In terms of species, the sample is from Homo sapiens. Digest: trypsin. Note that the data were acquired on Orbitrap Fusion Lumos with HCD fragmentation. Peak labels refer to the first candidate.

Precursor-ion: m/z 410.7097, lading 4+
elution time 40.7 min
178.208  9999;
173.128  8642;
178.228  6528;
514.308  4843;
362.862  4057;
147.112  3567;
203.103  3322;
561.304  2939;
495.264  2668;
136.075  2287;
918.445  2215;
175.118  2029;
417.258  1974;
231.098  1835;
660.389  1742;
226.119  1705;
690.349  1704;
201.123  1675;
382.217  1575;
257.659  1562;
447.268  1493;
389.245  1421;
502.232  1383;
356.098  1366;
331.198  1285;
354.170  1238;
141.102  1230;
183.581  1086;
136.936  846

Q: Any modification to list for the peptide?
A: Yes. Mods: a diglycine remnant of ubiquitin on K12.

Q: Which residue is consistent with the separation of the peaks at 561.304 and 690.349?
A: A gap of 129.045 fits glutamate (E), residue mass 129.043.

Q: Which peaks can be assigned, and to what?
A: 147.112 -> y1+ +K | 389.245 -> y2+ +K(gg) | 561.304 -> y4+ +DG | 690.349 -> y5+ +E | 918.445 -> y7+ +ID | 201.123 -> b2+ +TV | 173.128 -> a2+ | 136.075 -> imm(Y)

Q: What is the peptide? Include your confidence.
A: TVTEYKIDEDGK(gg)K (confident)